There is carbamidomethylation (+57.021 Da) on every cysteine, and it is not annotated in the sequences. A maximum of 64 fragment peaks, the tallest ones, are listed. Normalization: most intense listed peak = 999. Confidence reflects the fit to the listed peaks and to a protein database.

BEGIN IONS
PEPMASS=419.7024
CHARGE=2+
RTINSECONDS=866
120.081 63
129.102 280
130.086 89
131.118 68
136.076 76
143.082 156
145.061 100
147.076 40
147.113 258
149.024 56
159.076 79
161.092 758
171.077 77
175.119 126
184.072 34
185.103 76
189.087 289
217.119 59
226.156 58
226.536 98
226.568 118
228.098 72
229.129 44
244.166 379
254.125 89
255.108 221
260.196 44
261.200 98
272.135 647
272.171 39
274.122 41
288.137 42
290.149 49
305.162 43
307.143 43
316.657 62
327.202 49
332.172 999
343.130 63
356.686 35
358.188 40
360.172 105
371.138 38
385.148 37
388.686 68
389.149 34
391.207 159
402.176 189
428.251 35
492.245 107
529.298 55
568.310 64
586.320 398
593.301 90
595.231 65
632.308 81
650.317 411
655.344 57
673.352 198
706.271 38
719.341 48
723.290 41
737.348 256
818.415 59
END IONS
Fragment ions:
- y1 +K, 147.113
- y2 +P, 244.166
- y3 +M(+15.99), 391.207
- y4 +T, 492.245
- y5 +T, 593.301
- y6 +G, 650.317
- y7 +S, 737.348
- b2 +TS, 189.087
- b6, 595.231
- y1-18, 129.102
- y1-17, 130.086
- y2-18, 226.156
- y3-64, 327.202
- y4-64, 428.251
- y5-64, 529.298
- y6-64, 586.320
- y6-18, 632.308
- y6-18^2, 316.657
- y7-64, 673.352
- y7-18, 719.341
- y7-18^2, 360.172
- b2-18, 171.077
- b3-18, 228.098
- a2, 161.092
Likeliest peptide: TSGTTM(+15.99)PK, 99%
Modified residues: oxidation on M6 | Formula: C33H59N9O14S | Calculated monoisotopic mass: 837.3902 Da | Error: +0.0 ppm | Bonds covered: 7 of 7 | Protein match: Uncharacterized protein (Ferpe_1343, H9UD27) | Residues: 571-578 | Precursor neutral mass: 837.390 Da | Cleavage: one end was not made by the enzyme

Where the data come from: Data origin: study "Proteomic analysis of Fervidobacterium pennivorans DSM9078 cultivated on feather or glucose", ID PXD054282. Derived from Fervidobacterium pennivorans DSM 9078. Recorded for this sample: strain: DSM 9078; genome: CP003260. Digestion enzyme: trypsin. Acquisition was done on Orbitrap Exploris 480.